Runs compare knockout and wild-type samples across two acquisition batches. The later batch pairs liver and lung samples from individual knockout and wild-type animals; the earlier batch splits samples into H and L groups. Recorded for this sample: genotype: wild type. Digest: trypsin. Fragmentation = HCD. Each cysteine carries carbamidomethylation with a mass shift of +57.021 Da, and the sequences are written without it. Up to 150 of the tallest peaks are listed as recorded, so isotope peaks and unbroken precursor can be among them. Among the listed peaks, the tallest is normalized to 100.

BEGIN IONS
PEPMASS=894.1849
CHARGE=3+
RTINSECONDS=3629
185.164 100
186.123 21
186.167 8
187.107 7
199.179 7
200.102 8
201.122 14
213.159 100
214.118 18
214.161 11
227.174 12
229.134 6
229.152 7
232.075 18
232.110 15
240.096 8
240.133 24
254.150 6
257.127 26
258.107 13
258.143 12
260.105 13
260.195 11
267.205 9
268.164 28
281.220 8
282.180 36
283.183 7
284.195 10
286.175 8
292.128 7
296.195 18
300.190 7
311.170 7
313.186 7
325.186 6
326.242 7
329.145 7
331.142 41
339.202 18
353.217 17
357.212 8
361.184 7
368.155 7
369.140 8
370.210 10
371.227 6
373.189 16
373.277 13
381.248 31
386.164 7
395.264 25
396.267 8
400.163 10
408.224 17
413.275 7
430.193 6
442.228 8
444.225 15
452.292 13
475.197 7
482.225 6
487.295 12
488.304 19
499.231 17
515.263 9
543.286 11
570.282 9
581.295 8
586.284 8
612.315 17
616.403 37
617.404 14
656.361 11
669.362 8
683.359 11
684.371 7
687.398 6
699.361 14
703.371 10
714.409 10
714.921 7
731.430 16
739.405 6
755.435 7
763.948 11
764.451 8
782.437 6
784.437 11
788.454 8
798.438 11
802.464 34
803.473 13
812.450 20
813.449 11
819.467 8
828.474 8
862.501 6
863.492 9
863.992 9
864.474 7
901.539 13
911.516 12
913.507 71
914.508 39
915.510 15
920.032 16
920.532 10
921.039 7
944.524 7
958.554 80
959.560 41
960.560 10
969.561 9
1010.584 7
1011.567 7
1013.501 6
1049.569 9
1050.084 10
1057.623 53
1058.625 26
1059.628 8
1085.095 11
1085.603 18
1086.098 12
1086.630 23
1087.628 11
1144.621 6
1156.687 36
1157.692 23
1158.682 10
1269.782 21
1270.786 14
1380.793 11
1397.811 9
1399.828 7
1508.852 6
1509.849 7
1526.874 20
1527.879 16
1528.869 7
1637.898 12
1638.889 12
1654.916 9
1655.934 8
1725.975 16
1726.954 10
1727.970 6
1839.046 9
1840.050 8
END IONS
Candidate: VLLSVACVLAQEQLVVGVADKDLLK
Conf.: 95%
Elemental formula: C120H210N30O36S
Monoisotopic mass: 2679.5245 Da
Error: +3.1 ppm
Matched intensity: 61%
Backbone bonds with an ion: 22 of 24
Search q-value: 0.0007
Precursor neutral mass: 2679.533 Da
Order taken from the database: V1-L2, L24-K25
Annotated peaks:
m/z 185.164: a2
m/z 186.167: a2 M+1
m/z 187.107: int(SV)
m/z 199.179: int(LL-CO)
m/z 200.102: int(AQ)
m/z 201.122: int(LS)
m/z 213.159: b2
m/z 214.161: b2 M+1
m/z 227.174: int(LL)
m/z 232.075: int(AC)
m/z 232.110: int(CV-CO)
m/z 240.096: int(QE-H2O)
m/z 240.133: int(SVA-H2O)
m/z 258.107: int(QE)
m/z 258.143: int(SVA)
m/z 260.105: int(CV)
m/z 260.195: y2
m/z 284.195: int(VLA)
m/z 300.190: y5-NH3++
m/z 313.186: int(LAQ)
m/z 326.242: b3
m/z 329.145: int(AQE)
m/z 331.142: int(VAC)
m/z 357.212: y6-H2O++
m/z 368.155: int(QEQ-H2O)
m/z 371.227: int(LSVA)
m/z 373.189: int(CVL)
m/z 373.277: y3
m/z 386.164: int(QEQ)
m/z 395.264: b4-H2O
m/z 396.267: b4-H2O M+1
m/z 413.275: b4
m/z 430.193: int(ADKD)
m/z 442.228: int(LAQE)
m/z 444.225: int(ACVL)
m/z 488.304: y4
m/z 616.403: y5
m/z 617.404: y5 M+1
m/z 714.409: y6-NH3
m/z 731.430: y6
m/z 755.435: y14-NH3++
m/z 763.948: y14++
m/z 764.451: y14++ M+1
m/z 802.464: y7
m/z 803.473: y7 M+1
m/z 819.467: y15-NH3++
m/z 863.492: y16++
m/z 863.992: y16++ M+1
m/z 901.539: y8
m/z 911.516: y17-NH3++
m/z 920.032: y17++
m/z 920.532: y17++ M+1
m/z 921.039: y17++ M+2
m/z 958.554: y9
m/z 959.560: y9 M+1
m/z 960.560: y9 M+2
m/z 969.561: y18++
m/z 1049.569: y19++
m/z 1057.623: y10
m/z 1058.625: y10 M+1
m/z 1059.628: y10 M+2
m/z 1085.095: y20++
m/z 1085.603: y20++ M+1
m/z 1086.098: y20++ M+2
m/z 1156.687: y11
m/z 1157.692: y11 M+1
m/z 1269.782: y12
m/z 1270.786: y12 M+1
m/z 1380.793: y13-NH3
m/z 1397.811: y13
m/z 1508.852: y14-H2O
m/z 1509.849: y14-NH3
m/z 1526.874: y14
m/z 1527.879: y14 M+1
m/z 1637.898: y15-NH3
m/z 1638.889: y15-NH3 M+1
m/z 1654.916: y15
m/z 1725.975: y16
m/z 1839.046: y17
m/z 1840.050: y17 M+1